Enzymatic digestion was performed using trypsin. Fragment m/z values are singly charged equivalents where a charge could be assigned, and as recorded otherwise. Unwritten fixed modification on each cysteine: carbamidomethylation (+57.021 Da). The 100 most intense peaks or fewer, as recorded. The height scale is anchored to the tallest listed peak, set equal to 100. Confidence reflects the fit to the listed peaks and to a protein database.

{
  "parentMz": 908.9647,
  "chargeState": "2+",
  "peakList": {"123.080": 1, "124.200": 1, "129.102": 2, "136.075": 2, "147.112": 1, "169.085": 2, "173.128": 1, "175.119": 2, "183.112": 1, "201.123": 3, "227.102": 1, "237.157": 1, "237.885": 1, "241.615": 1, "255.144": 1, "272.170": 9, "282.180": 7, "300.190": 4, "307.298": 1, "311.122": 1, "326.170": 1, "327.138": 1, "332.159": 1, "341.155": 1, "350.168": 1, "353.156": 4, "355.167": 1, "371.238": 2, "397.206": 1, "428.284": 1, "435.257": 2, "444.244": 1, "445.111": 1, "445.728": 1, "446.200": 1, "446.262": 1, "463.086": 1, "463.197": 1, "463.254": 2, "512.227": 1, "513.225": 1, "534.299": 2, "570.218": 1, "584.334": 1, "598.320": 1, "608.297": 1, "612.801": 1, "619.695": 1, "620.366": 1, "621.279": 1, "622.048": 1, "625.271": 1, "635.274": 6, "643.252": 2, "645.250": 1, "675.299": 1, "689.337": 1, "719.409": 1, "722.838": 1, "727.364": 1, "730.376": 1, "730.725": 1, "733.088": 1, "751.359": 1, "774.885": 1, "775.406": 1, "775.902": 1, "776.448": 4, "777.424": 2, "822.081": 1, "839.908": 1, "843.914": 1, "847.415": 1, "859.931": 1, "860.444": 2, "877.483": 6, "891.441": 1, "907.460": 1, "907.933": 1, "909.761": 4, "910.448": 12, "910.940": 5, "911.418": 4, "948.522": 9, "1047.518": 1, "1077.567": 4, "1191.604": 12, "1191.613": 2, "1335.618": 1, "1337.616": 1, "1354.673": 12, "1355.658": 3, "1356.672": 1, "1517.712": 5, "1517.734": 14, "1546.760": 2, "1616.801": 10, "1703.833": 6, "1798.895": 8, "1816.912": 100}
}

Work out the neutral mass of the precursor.
First m/z − 1.00728, then × 2: 1815.915 Da.

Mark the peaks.
175.12 y(1) +R | 272.17 y(2) +P | 371.24 y(3) +V | 534.30 y(4) +Y | 719.41 y(6) +GK | 776.45 y(7) +G | 877.48 y(8) +T | 948.52 y(9) +A | 1077.57 y(10) +E | 1191.61 y(11) +N | 1354.67 y(12) +Y | 1517.73 y(13) +Y | 1616.80 y(14) +V | 1703.83 y(15) +S | 201.12 b(2) +IS | 300.19 b(3) +V | 463.25 b(4) +Y | 255.14 y(2)-NH3 | 843.91 y(15)-NH3++ | 183.11 b(2)-H2O | 282.18 b(3)-H2O | 173.13 a(2) | 435.26 a(4) | 1816.91 p | 332.16 SVY-H2O internal | 350.17 SVY internal | 570.22 YYNE internal | 136.08 imm Y

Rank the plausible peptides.
ISVYYNEATGGKYVPR [firm]